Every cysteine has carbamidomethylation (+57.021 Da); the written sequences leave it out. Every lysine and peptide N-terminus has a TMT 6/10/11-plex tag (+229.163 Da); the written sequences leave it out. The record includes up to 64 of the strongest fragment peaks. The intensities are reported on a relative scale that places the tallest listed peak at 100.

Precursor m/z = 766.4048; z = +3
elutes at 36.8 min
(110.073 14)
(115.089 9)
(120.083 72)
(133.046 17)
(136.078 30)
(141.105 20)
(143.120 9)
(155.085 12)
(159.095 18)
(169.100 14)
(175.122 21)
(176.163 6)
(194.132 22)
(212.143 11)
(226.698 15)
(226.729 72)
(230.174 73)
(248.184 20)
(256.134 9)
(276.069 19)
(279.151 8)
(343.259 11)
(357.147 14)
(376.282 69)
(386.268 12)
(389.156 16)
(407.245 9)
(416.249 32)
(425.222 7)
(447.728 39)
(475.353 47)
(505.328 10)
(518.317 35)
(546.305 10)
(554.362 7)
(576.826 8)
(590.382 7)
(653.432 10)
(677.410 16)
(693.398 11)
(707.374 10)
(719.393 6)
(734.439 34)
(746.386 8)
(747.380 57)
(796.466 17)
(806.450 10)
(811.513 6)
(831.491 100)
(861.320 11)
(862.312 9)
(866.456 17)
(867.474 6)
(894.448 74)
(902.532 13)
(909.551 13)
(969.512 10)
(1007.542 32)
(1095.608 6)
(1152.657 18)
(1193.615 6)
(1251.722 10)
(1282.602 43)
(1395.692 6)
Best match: GVCSNFLCDLAPGSDVK (very strong)
Molecular formula: C93[13C]8H163N23[15N]2O31S2
Precursor error: +14.3 ppm
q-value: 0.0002
Stretches of unproven order: G1-V2, S4-N5, C8-D9
Labelled peaks: immonium F 120.083 | immonium C(cam) 133.046 | internal AP-28 141.105 | internal PG 155.085 | internal AP 169.100 | whole tag 230.174 | internal CD 276.069 | internal PGSD 357.147 | y1 376.282 | b2 386.268 | internal LCD 389.156 | y6-18^2 407.245 | y6^2 416.249 | y2 475.353 | b3 546.305 | y3 590.382 | y4 677.410 | a5 719.393 | y5 734.439 | b5 747.380 | y6 831.491 | a6 866.456 | b6 894.448 | y7 902.532 | b7 1007.542 | b9 1282.602 | b10 1395.692

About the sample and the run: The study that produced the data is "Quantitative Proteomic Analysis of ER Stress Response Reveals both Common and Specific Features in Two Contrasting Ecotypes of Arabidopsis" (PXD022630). The sample derives from Arabidopsis thaliana. Sample conditions: material: whole seedlings. The digestion used trypsin. Fragmentation by HCD; spectra measured on Q Exactive.